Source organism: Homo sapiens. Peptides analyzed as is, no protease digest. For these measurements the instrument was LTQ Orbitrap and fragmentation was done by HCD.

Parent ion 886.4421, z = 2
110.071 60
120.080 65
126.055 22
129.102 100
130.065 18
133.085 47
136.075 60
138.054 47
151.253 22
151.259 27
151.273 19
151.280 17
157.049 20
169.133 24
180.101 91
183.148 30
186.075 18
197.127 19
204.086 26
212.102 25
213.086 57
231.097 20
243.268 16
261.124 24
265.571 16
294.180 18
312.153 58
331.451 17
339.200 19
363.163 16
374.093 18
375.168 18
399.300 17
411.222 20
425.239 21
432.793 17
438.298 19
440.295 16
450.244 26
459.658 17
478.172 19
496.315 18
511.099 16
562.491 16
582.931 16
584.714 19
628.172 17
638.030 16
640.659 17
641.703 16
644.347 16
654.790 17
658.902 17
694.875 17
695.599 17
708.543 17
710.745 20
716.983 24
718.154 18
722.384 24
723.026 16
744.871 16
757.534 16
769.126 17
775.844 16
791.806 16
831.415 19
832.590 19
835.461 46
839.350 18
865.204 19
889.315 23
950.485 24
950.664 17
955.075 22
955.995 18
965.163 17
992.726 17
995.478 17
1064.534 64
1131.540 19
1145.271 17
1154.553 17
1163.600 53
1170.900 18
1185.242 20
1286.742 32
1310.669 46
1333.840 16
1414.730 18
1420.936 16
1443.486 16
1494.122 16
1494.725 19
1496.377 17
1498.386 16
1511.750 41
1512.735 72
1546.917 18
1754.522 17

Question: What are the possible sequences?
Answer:
1) IM[Oxidation]NSFVNDIFERIAS, probability 99%

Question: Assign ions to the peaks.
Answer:
- y(6), 722.384
- y(7), 835.461
- y(8), 950.485
- y(9), 1064.534
- y(10), 1163.600
- y(11), 1310.669
- y(13), 1511.750
- b(2), 261.124
- b(3), 375.168
- y(13)-17, 1494.725
- b(2)-64, 197.127
- imm F, 120.080

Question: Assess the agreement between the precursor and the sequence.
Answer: Calculated m/z 886.4378 implies an error of +4.8 ppm.

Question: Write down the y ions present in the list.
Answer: y6, y7, y8, y9, y10, y11 and y13.